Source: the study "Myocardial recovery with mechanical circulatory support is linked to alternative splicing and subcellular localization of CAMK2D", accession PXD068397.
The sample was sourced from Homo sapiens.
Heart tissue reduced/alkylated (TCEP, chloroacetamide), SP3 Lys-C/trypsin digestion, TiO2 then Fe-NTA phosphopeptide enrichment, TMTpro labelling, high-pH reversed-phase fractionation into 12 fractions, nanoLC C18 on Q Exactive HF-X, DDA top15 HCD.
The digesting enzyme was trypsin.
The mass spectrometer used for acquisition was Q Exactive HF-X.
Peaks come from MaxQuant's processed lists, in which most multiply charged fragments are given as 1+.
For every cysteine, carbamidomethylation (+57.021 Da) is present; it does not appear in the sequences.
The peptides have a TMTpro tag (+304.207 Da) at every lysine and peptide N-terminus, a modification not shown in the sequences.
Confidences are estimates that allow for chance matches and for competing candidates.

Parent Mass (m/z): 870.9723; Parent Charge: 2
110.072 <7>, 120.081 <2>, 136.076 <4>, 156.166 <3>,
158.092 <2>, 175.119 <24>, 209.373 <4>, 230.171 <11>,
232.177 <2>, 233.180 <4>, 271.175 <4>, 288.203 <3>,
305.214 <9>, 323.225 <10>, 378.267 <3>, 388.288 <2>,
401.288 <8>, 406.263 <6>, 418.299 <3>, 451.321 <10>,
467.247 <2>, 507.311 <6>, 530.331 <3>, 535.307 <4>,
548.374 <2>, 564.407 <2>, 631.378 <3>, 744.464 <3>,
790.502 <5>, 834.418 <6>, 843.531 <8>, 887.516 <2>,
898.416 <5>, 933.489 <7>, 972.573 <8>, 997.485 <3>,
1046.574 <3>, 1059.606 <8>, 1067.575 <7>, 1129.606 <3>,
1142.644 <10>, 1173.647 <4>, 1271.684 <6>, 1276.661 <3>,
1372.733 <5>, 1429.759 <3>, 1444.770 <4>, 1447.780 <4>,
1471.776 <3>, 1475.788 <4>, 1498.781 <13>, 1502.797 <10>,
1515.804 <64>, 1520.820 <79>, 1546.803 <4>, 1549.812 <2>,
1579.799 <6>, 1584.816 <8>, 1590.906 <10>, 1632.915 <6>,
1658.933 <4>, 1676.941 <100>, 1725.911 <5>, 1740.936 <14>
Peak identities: y1 at 175.119; y2 at 288.203; y3 at 401.288; y4 at 530.331; y5 at 631.378; y6 at 744.464; y7 at 843.531; y8 at 972.573; y9 at 1059.606; b1 at 406.263; b2 at 535.307; b5 at 898.416; b6 at 997.485; y1-NH3 at 158.092; y2-NH3 at 271.175; y10-CH4SO at 1142.644; y11-CH4SO at 1271.684; b5-CH4SO at 834.418; b6-CH4SO at 933.489; b7-CH4SO at 1046.574; b9-CH4SO at 1276.661; a1 at 378.267; a2 at 507.311; precursor at 1740.936; intact tag at 305.214
Interpretation: TEM[Oxidation]SEVLTEILR (99%)
Modified residues: oxidation on M3
Monoisotopic mass: 1739.9300 Da
Error: +0.0 ppm
Share of listed intensity explained: 27%
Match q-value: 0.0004
Taxon: Homo sapiens
Neutral mass: 1739.930 Da